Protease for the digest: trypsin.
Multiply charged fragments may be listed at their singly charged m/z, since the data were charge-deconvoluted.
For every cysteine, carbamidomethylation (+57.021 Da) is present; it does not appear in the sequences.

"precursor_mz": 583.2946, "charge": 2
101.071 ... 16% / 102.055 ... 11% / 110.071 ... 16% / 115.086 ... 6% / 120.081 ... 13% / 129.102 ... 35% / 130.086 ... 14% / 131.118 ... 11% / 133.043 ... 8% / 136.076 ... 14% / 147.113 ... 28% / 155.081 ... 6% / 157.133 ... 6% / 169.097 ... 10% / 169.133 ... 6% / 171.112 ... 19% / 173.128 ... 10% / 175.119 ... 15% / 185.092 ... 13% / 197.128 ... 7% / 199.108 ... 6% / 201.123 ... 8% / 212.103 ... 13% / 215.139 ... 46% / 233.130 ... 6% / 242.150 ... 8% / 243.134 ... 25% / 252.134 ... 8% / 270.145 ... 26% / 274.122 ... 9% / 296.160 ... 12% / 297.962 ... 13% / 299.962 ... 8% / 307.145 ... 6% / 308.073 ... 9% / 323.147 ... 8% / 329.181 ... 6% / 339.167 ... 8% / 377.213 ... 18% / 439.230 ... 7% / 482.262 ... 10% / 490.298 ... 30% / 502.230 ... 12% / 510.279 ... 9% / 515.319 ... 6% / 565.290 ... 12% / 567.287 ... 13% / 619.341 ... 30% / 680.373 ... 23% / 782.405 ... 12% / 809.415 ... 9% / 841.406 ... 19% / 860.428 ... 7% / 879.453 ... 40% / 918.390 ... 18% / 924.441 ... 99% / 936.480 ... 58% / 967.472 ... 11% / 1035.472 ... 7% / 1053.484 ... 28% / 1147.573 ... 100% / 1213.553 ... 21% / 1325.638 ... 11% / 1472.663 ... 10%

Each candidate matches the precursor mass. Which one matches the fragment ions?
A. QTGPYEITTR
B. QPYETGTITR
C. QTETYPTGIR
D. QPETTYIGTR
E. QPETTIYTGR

A.

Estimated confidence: 0.99
Ion assignments:
101.071	a1
102.055	imm E
136.076	imm Y
175.119	y1
212.103	b2-H2O
377.213	y3
490.298	y4
619.341	y5
782.405	y6
879.453	y7
936.480	y8